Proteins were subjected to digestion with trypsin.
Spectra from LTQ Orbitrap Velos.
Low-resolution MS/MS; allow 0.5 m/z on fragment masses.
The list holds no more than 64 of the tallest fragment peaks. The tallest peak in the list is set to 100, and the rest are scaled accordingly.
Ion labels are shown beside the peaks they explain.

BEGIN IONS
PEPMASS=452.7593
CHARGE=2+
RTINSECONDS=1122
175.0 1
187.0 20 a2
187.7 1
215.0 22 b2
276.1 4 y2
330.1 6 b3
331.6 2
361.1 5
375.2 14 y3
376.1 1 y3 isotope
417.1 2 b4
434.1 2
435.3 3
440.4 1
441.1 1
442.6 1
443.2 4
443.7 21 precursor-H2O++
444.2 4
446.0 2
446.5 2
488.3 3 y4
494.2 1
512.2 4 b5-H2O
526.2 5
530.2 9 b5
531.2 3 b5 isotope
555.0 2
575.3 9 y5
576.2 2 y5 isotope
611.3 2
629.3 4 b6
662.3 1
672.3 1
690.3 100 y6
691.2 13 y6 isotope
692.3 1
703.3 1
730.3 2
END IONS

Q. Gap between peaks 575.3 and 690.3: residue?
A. The two peaks differ by 115.0; this matches aspartate (D), residue mass 115.0.

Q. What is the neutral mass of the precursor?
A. 903.504 Da, calculated as (m/z − 1.00728) × 2.

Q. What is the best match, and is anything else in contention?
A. TLDSLVTR
P(correct): 0.99

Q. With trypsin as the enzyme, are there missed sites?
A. No, none.

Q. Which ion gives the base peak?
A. That peak, m/z 690.3, is y6: the last 6 residues (DSLVTR), charge 1+.